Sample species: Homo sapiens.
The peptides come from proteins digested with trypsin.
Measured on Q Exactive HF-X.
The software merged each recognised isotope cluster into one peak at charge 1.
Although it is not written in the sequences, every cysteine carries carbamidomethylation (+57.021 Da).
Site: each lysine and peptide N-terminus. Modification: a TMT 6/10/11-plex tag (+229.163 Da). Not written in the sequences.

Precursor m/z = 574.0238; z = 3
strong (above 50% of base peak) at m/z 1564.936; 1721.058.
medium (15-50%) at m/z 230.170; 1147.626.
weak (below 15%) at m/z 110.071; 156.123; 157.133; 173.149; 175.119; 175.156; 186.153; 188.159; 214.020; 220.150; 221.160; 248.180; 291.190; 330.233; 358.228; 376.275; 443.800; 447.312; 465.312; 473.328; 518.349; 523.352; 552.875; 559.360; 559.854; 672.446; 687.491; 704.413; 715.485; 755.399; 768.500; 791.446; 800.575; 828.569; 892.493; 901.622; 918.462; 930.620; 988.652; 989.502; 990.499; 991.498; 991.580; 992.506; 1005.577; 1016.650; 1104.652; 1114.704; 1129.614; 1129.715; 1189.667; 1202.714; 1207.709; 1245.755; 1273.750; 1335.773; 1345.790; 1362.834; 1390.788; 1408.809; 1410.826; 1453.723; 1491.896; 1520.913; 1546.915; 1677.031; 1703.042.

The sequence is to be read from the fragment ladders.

Neutral mass 1719.050 Da (precursor m/z 574.0238, 3+).

y series, read from the C-terminus, starting from water plus a proton (19.018):
y1 376.275: +357.257 = K(+229.16)
y2 447.312: +71.037 = A
y3 518.349: +71.037 = A
y ion 704.413: +186.064 = possibly W, or A + D, or E + G (order not shown)
y ion 791.446: +87.033 = S
y ion 892.493: +101.047 = T
y ion 1005.577: +113.084 = L/I
y ion 1362.834: +357.257 = K(+229.16)
Between the last y ion and the whole peptide (MH+): 357.22 = Q with the terminal +229.16

b ladder (N-terminus first), start = proton (1.007):
b1 358.228: +357.221 = Q with the terminal +229.16
b2 715.485: +357.257 = K(+229.16)
b3 828.569: +113.084 = L/I
b5 1016.650: +188.081 = possibly G + M, or S + T (order not shown)
b ion 1202.714: +186.064 = possibly W, or A + D, or E + G (order not shown)
b ion 1273.750: +71.036 = A
From the last b ion to the whole peptide (MH+ - H2O): 428.30 = possibly A + K(+229.16) (order not shown)

Combined: QKLTS[gap 186.064]AAK. These steps give only the mass of each gap. Read L as L or I.

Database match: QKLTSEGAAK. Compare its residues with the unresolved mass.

The gap of 186.064 is EG, calculated 186.064.
The peptide's calculated mass is 1719.050 Da.

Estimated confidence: almost certain
Labelled peaks: y1 at 376.275, y2 at 447.312, y3 at 518.349, y5 at 704.413, y6 at 791.446, y7 at 892.493, y8 at 1005.577, y9 at 1362.834, b1 at 358.228, b2 at 715.485, b3 at 828.569, b4^2+ at 465.312, b5 at 1016.650, b7 at 1202.714, b8 at 1273.750, a1 at 330.233, a2 at 687.491, a3 at 800.575, a5 at 988.652, a8 at 1245.755, intact tag at 230.170